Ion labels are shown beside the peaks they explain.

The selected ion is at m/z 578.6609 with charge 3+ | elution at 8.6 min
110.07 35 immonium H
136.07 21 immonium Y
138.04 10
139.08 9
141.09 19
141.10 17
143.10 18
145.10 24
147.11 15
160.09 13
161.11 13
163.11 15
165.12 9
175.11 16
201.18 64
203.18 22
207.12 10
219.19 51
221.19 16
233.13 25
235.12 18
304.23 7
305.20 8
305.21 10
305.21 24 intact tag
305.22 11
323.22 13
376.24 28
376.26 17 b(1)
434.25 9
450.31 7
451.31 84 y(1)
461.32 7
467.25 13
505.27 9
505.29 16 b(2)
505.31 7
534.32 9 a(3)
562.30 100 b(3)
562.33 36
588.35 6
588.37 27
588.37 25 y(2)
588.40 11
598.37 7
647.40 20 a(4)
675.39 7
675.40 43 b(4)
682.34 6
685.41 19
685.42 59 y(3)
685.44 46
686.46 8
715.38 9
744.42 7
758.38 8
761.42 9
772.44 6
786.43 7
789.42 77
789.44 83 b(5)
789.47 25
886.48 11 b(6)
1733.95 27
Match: (itraq8)-AEGINPYPHK(itraq8)
Match probability: 0.99
Mods: an iTRAQ 8-plex tag on the N-terminus and an iTRAQ 8-plex tag on K10 | Molecular formula: C65[13C]14H124N20[15N]2O21 | Theoretical neutral mass: 1732.9722 Da | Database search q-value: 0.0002 | Source protein: Lysine--tRNA ligase (Ahy_A01g001534, A0A445ENV4) | Location: 119-128 | Order taken from the database: none

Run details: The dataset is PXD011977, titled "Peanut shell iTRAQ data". Derived from Arachis hypogaea. Conditions of this sample: run type: fraction series; material: shell; extract: high-pH reversed-phase peptide fraction; itraq channels: mixed treatment conditions. Digested with trypsin. Mass spectrometer: TripleTOF 5600.